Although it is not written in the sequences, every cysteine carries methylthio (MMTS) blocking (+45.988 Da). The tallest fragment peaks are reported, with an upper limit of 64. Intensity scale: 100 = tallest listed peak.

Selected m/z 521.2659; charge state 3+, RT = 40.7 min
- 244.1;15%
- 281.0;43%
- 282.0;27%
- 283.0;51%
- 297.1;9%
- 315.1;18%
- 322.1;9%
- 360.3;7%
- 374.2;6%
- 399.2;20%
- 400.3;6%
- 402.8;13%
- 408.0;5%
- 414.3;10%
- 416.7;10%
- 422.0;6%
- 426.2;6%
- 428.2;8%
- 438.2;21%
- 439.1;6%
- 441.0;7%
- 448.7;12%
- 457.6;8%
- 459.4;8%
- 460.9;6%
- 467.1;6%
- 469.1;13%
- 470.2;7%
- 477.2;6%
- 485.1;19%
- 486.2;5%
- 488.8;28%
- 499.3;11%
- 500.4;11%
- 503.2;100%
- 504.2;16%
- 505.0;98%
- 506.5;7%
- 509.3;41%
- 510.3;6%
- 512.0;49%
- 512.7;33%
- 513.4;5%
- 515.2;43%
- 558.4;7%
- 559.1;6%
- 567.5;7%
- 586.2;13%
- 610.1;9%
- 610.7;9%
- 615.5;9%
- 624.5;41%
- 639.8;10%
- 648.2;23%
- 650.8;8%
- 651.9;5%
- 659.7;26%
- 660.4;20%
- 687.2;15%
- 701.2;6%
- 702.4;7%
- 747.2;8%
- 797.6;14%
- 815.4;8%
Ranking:
* RCVGGEVGATSALAPK: firm
Chemical formula: C64H112N20O21S2
Calculated monoisotopic mass: 1560.7752 Da
Matched intensity: 29%
Bond coverage: 9 of 15
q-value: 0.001
Taxon: Caenorhabditis elegans
Peptide ends: one end was not made by the enzyme
Order taken from the database: R1-E6, P15-K16
Peak annotations: [(244.1, "y2"), (297.1, "y3-H2O"), (315.1, "y3"), (374.2, "b7²⁺"), (402.8, "b8²⁺"), (428.2, "y4"), (438.2, "b9²⁺"), (457.6, "y10²⁺"), (488.8, "b10²⁺"), (499.3, "y5"), (515.2, "prec-H2O³⁺"), (586.2, "y6"), (624.5, "b13²⁺"), (648.2, "b6"), (650.8, "b14-H2O²⁺"), (659.7, "b14²⁺"), (687.2, "y7"), (747.2, "b7"), (815.4, "y9")]

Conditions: Species in the dataset: Caenorhabditis elegans and Homo sapiens. Anti-HA immunoprecipitation, glycine elution; FASP (worms) or S-Trap (HEK293) trypsin digestion, C18 desalting; nanoLC C18 reversed-phase, data-dependent acquisition on Q Exactive HF (HCD) or Orbitrap Fusion (CID, ion trap); Proteome Discoverer/Mascot search. Recorded for this sample: material: whole worms; genotype: HA::PAQR-2 (endogenous tag); extract: anti-HA immunoprecipitate; method: Orbitrap Fusion, CID ion trap. The sample was digested using trypsin. The spectra were recorded with CID fragmentation. Fragment tolerance: 0.5 m/z.